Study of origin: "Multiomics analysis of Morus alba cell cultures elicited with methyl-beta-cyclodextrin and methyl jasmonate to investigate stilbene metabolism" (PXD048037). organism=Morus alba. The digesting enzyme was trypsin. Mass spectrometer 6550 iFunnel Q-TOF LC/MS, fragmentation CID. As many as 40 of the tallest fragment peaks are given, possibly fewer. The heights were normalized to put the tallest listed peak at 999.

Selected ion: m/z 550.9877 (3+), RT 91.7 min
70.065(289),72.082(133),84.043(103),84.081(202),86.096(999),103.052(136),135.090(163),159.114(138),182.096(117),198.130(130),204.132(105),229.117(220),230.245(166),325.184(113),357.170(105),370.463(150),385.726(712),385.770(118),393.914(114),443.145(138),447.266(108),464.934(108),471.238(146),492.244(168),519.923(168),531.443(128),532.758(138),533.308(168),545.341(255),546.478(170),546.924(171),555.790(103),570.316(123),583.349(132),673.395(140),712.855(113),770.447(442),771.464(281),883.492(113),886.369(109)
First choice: ELDLVPTIPQVSIAR
Confidence: high, 90%
Also possible: none
Theoretical neutral mass: 1649.9352 Da | Error: +3.7 ppm | Explained intensity: 48% | Bonds covered: 5 of 14 | Source protein: Ferritin (L484_006935, W9QDL9)
Peak labels: y5 545.341, y6 673.395, y7 770.447, y7^2 385.726, b4 471.238, b5 570.316, LD internal 229.117, PQV internal 325.184, immonium P 70.065, immonium V 72.082, immonium E-H2O 84.043, immonium L/I 86.096